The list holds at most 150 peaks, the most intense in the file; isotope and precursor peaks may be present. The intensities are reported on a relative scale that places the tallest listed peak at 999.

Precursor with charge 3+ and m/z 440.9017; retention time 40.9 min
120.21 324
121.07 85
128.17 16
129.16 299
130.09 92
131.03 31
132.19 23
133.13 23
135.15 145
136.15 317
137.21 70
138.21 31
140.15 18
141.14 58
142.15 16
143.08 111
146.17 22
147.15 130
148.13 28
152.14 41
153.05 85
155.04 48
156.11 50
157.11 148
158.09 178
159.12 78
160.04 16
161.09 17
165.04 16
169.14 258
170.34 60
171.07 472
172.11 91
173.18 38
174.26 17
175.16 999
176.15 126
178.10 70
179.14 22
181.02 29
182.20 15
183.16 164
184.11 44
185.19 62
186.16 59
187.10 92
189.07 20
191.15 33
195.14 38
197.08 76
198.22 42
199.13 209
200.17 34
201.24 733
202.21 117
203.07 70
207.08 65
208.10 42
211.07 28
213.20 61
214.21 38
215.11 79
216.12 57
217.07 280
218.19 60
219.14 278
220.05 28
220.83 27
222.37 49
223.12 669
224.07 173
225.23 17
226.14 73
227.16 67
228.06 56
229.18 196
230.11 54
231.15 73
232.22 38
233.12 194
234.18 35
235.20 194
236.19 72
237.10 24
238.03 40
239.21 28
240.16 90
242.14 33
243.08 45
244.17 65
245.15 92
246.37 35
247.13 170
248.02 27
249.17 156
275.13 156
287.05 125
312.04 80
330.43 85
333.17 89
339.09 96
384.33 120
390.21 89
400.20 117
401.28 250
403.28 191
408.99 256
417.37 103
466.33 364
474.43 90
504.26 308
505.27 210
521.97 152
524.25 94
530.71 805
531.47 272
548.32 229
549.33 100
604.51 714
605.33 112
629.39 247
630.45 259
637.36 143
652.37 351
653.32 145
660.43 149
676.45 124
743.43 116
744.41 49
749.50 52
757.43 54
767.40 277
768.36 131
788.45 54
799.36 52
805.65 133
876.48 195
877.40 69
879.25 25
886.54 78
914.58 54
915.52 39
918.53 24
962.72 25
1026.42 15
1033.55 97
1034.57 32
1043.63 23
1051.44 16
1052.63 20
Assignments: 175.16 [y1], 403.28 [y3], 504.26 [y4], 660.43 [y6], 408.99 [y7^2], 466.33 [y8^2], 530.71 [y9^2], 604.51 [y10^2], 390.21 [b3], 918.53 [b8], 157.11 [y1-18], 158.09 [y1-17], 233.12 [a2], 120.21 [imm(F)]
Top hit: LFEDRGVTLDR (confidence 0.99)
Formula: C57H93N17O19
Calculated monoisotopic mass: 1319.6834 Da
Share of listed intensity explained: 26%
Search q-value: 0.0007
Taxon: Mycolicibacterium smegmatis
Observed mass: 1319.683 Da

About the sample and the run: The sample analysed here came from Mycolicibacterium smegmatis. The sample: material: whole cells; medium: Middlebrook 7H9; time: mid-exponential phase (OD600 0.8); genotype: wild type. The proteins were cleaved with trypsin. Measured on Orbitrap Fusion. The fragment scans are low resolution (about ±0.5 m/z).